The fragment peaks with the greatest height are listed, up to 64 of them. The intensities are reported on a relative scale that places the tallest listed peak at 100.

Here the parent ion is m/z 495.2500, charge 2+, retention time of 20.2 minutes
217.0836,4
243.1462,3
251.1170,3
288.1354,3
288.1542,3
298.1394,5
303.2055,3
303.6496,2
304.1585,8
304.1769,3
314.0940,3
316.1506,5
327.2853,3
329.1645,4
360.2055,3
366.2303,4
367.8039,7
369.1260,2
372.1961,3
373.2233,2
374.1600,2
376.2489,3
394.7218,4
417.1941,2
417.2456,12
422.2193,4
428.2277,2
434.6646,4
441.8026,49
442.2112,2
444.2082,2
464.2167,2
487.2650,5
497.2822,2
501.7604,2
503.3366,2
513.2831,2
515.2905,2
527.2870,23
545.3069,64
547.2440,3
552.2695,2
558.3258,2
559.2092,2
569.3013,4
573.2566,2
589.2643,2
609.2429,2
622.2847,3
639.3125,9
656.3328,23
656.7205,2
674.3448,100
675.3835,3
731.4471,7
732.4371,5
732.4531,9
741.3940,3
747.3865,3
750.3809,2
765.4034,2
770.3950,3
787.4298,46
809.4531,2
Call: SDLEQLER
Certainty: 99%
PTMs: none
Matched intensity: 59%
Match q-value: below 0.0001
Protein match: Phenylalanine--tRNA ligase alpha subunit (pheS, Q57AE0)
Location: 2-9
Species: Brucella abortus
Assigned peaks: [(304.1585, "y2"), (417.2456, "y3"), (545.3069, "y4"), (674.3448, "y5"), (787.4298, "y6"), (316.1506, "b3"), (573.2566, "b5"), (527.2870, "y4-H2O"), (656.3328, "y5-H2O"), (329.1645, "y5-NH3^2"), (770.3950, "y6-NH3"), (298.1394, "b3-H2O"), (288.1542, "a3")]

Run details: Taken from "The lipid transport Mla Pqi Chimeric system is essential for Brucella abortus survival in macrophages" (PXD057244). This one is from Brucella abortus. Conditions of this sample: material: cell lysate; extract: Strep-tag affinity pull-down of MpcA (MagStrep XT beads). Proteins were digested with trypsin. Acquired on timsTOF Pro.